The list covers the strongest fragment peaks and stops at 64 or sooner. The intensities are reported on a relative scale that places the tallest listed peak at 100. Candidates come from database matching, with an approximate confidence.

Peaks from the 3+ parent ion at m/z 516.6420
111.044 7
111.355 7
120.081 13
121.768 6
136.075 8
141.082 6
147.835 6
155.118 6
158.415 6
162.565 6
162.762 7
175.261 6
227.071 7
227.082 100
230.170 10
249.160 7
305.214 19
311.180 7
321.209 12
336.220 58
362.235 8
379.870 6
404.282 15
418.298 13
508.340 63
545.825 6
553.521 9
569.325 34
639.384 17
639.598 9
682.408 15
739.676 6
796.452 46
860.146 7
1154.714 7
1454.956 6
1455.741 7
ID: [+304.2071]-TYLNLMGK[+304.2071]
Confidence in the match: 98%
Molecular formula: C58[13C]14H120N12[15N]4O18S
Calculated monoisotopic mass: 1546.9038 Da
Explained intensity: 35%
Backbone bonds with an ion: 5 of 7
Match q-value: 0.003
Taxon: Rattus norvegicus
Annotation:
136.08 immonium Y
305.21 whole tag
508.34 y2
569.33 b2
639.38 y3
682.41 b3
796.45 b4

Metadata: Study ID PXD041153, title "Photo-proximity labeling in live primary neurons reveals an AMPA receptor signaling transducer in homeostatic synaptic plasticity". This one is from Rattus norvegicus. Peptides were generated by digestion with trypsin. MS instrument: Orbitrap Exploris 480. Peaks come from MaxQuant's processed lists, in which most multiply charged fragments are given as 1+.